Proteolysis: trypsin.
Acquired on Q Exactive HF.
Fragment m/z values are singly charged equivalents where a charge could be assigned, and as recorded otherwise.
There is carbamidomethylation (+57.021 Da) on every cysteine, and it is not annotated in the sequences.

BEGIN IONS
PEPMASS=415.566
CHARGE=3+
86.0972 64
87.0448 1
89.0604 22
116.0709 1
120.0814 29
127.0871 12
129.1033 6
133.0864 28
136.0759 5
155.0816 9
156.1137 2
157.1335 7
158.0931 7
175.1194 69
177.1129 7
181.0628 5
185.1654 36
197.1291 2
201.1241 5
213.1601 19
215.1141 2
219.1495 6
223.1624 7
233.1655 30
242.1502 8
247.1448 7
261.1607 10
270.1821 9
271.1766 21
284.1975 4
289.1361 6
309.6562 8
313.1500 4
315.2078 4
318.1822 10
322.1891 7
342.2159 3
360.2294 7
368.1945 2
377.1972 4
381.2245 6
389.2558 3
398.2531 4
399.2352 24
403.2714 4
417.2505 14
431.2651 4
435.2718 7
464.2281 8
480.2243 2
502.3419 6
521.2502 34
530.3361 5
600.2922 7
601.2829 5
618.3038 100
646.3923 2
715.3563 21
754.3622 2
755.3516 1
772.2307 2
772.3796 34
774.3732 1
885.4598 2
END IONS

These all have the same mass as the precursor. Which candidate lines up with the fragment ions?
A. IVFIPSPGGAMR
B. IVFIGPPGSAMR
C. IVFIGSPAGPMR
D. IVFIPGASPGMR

Choose B, IVFIGPPGSAMR. Compare the matched b and y ions: 6 for A, 12 for B, 7 for C and 7 for D.

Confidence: secure, 99%
What each peak is: 86.10 = imm L/I, 120.08 = imm F, 127.09 = GP-CO internal, 155.08 = GP internal, 158.09 = y(1)-NH3, 175.12 = y(1), 185.17 = a(2), 213.16 = b(2), 219.15 = VF-CO internal, 233.17 = FI-CO internal, 247.14 = VF internal, 261.16 = FI internal, 289.14 = y(2)-NH3, 309.66 = y(6)^2, 313.15 = PGSA internal, 318.18 = FIG internal, 342.22 = b(3)-H2O, 360.23 = b(3), 377.20 = y(3), 417.25 = VFIG internal, 464.23 = y(4), 502.34 = a(5), 521.25 = y(5), 530.34 = b(5), 600.29 = y(6)-H2O, 601.28 = y(6)-NH3, 618.30 = y(6), 715.36 = y(7), 754.36 = y(8)-H2O, 755.35 = y(8)-NH3, 772.38 = y(8), 885.46 = y(9)